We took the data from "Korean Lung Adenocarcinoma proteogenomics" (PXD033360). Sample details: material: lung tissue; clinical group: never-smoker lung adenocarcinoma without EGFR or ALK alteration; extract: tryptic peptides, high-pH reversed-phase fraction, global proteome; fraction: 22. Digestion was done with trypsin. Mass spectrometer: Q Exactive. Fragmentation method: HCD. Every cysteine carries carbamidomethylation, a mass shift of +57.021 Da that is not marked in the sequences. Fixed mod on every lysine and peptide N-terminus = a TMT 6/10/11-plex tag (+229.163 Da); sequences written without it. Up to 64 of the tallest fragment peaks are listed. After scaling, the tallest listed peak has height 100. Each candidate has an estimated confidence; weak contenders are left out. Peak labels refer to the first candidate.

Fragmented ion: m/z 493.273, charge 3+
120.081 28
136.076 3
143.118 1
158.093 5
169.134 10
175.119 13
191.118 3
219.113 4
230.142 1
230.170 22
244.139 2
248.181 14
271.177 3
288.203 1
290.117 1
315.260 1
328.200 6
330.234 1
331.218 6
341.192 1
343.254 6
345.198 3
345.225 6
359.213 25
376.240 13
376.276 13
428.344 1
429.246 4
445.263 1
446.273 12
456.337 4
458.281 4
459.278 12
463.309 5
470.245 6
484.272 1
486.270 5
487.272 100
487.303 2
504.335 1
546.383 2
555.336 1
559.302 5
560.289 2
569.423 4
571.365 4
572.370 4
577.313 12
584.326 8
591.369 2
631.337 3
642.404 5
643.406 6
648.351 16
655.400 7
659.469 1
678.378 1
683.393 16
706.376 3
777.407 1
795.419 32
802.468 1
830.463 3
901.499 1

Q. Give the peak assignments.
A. 175.119 = y1 +R, 288.203 = y2 +L, 345.225 = y3 +G, 446.273 = y4 +T, 577.313 = y5 +M, 648.351 = y6 +A, 795.419 = y7 +F, 359.213 = b1 +E, 487.272 = b2 +Q, 584.326 = b3 +P, 683.393 = b4 +V, 830.463 = b5 +F, 901.499 = b6 +A, 158.093 = y1-NH3, 271.177 = y2-NH3, 328.200 = y3-NH3, 429.246 = y4-NH3, 559.302 = y5-H2O, 560.289 = y5-NH3, 777.407 = y7-H2O, 470.245 = b2-NH3, 331.218 = a1, 459.278 = a2, 655.400 = a4, 802.468 = a5, 191.118 = internal FA-CO, 219.113 = internal FA, 290.117 = internal MTG, 120.081 = imm(F), 230.170 = intact tag

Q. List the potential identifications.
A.
* EQPVFAMTGLR [very strong]

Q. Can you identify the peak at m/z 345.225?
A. The peak at m/z 345.225 is assigned to y3, which represents the last 3 residues (GLR), charge 1+.